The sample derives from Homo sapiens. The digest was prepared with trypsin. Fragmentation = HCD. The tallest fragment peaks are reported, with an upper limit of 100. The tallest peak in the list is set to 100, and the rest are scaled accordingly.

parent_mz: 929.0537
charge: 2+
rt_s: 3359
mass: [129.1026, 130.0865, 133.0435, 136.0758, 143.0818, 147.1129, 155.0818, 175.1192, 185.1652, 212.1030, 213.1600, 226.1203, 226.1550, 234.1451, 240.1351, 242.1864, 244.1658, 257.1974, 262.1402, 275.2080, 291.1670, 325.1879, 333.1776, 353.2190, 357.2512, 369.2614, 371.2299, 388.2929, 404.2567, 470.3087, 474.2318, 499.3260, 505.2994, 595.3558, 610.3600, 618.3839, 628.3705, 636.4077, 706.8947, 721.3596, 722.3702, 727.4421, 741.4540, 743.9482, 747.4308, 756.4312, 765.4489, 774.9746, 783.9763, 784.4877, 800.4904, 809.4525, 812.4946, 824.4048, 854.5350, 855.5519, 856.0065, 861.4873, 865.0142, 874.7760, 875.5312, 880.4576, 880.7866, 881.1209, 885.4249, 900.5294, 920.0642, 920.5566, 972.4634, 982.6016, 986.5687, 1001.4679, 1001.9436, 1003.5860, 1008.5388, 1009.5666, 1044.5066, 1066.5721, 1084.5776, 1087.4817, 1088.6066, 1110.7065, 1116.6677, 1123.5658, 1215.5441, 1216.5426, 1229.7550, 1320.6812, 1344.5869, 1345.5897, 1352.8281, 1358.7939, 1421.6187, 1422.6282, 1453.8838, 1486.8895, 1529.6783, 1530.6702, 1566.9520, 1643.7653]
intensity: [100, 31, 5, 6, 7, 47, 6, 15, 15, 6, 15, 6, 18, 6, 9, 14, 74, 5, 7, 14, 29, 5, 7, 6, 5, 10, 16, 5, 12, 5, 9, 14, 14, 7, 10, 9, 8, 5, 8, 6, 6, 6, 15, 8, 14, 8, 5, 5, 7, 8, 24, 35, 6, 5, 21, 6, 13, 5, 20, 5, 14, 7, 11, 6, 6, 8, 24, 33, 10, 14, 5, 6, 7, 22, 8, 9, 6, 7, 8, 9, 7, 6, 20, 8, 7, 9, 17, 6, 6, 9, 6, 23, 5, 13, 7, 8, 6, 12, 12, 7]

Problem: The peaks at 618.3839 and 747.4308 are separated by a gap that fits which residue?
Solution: Here the gap is 129.0469, a match for glutamate (E) with its residue mass of 129.0426.

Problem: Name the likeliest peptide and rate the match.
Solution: KELKELIQKELTIGSK (confidence 99%)

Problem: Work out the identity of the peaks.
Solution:
y1-H2O: 129.1026
y1-NH3: 130.0865
y1: 147.1129
y2: 234.1451
b2-H2O: 240.1351
LK internal: 242.1864
y3: 291.1670
b3-H2O: 353.2190
b3: 371.2299
y4: 404.2567
b4: 499.3260
y5: 505.2994
b5-H2O: 610.3600
y6: 618.3839
b5: 628.3705
b12²⁺: 727.4421
b6: 741.4540
y13²⁺: 743.9482
y7: 747.4308
b13-H2O²⁺: 774.9746
b13²⁺: 783.9763
y14²⁺: 800.4904
b14²⁺: 812.4946
b7: 854.5350
b15²⁺: 856.0065
y15²⁺: 865.0142
y8: 875.5312
precursor-H2O²⁺: 920.0642
precursor-NH3²⁺: 920.5566
b8: 982.6016
y9-NH3: 986.5687
y9: 1003.5860
b9: 1110.7065
y10: 1116.6677
y11: 1229.7550
b11: 1352.8281
y12: 1358.7939
b12: 1453.8838
y13: 1486.8895
b13: 1566.9520

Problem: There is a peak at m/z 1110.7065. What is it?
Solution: The annotation at m/z 1110.7065 is b9, which stands for the first 9 residues (KELKELIQK), charge 1+.

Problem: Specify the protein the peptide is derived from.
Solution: Protein S100-A6 (S100A6, P06703), residues 32 to 47.

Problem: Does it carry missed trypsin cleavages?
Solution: 3, C-terminal to K1, K4 and K9.